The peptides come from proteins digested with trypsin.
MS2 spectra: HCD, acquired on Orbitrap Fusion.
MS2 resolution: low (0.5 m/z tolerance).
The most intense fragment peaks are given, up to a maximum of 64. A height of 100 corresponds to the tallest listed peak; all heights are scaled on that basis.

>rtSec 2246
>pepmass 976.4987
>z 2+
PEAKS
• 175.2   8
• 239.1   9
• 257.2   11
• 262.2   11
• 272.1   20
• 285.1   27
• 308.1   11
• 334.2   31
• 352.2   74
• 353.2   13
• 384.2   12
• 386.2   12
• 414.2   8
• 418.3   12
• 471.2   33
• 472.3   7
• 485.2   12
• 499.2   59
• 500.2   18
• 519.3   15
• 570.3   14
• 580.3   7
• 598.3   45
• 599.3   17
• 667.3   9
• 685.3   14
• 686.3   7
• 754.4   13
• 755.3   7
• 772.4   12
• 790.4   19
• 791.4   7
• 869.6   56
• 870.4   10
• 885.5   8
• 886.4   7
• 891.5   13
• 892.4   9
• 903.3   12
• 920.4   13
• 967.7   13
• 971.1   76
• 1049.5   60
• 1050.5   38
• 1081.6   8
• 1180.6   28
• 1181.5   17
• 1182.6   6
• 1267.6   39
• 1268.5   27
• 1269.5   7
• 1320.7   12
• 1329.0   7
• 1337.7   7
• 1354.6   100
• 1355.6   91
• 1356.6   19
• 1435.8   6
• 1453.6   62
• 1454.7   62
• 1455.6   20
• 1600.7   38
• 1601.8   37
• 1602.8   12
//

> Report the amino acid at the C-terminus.
R, arginine.

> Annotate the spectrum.
175.2 (y1), 262.2 (y2), 334.2 (b3-H2O), 352.2 (b3), 353.2 (b3 13C), 418.3 (y4), 471.2 (a4), 499.2 (b4), 500.2 (b4 13C), 519.3 (y5), 570.3 (a5), 580.3 (b5-H2O), 598.3 (b5), 599.3 (b5 13C), 667.3 (b6-H2O), 685.3 (b6), 686.3 (b6 13C), 754.4 (b7-H2O), 772.4 (b7), 790.4 (y8), 791.4 (y8 13C), 869.6 (y17++), 885.5 (b8-H2O), 891.5 (y9), 892.4 (y9 13C), 903.3 (b8), 920.4 (y18++), 967.7 (prec-H2O++), 1049.5 (y11), 1050.5 (y11 13C), 1180.6 (y12), 1181.5 (y12 13C), 1267.6 (y13), 1268.5 (y13 13C), 1320.7 (b13), 1337.7 (y14-NH3), 1354.6 (y14), 1355.6 (y14 13C), 1435.8 (y15-H2O), 1453.6 (y15), 1454.7 (y15 13C), 1600.7 (y16), 1601.8 (y16 13C)

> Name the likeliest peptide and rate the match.
ITHFVSSMGTTGTITGVSR - 99%

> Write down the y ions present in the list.
y1, y2, y4, y5, y8, y9, y11, y12, y13, y14, y15, y16, y17 and y18.